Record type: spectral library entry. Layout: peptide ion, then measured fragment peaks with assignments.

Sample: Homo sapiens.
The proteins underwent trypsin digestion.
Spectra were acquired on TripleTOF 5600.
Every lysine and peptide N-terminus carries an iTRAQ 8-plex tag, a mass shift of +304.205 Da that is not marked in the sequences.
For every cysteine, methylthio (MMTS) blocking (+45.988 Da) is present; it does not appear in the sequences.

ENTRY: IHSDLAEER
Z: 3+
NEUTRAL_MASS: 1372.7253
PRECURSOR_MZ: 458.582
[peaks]
110.072 = 970 "immonium H"
139.089 = 79
141.098 = 172
143.103 = 287
144.085 = 422
145.102 = 319
147.109 = 153
153.109 = 153
157.097 = 186
158.087 = 200
160.088 = 64
161.110 = 91
163.109 = 211
175.119 = 306 "y1"
179.133 = 67
188.149 = 79
201.180 = 1000
215.158 = 157
219.192 = 341
257.095 = 129
259.093 = 439
304.162 = 254 "y2"
304.227 = 190
305.211 = 182 "cleaved tag"
316.154 = 70
362.266 = 172
390.298 = 137 "a1"
418.293 = 674 "b1"
433.336 = 192
451.319 = 99
504.245 = 121 "y4"
535.356 = 72
612.398 = 96
617.329 = 180 "y5"
732.353 = 102 "y6"
757.411 = 103 "b4"
774.500 = 79
776.514 = 134
819.384 = 205 "y7"
1372.913 = 302
END
Probability: 99%